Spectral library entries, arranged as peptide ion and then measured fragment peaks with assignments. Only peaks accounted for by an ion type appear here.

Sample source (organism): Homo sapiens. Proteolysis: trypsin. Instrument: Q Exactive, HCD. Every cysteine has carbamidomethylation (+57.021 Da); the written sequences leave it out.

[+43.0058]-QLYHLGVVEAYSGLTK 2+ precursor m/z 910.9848
101.071 17 imm(Q)
110.072 100 imm(H)
129.103 80 y1-H2O
136.076 66 imm(Y)
143.118 50 int LG-CO
147.114 17 y1
171.114 16 int LG
172.072 69 b1
215.140 14 int LT
223.156 14 int HL-CO
248.161 62 y2
251.151 37 int HL
285.157 67 b2
301.129 16 int YH
418.268 13 y4
505.300 13 y5
585.280 50 b4
687.375 22 y13++
698.369 40 b5
967.514 13 y9
1123.599 48 y11
1236.684 18 y12
Estimated probability: 90%

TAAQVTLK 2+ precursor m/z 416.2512
101.072 15 imm(Q)
129.103 24 y1-H2O
130.087 7 y1-NH3
145.098 100 a2
147.113 17 y1
173.092 42 b2
200.104 11 int AQ
201.124 3 int VT
260.196 8 y2
361.244 16 y3
460.314 11 y4
571.347 6 y5-NH3
588.374 6 y5
659.411 59 y6
730.446 13 y7
Estimated probability: 99%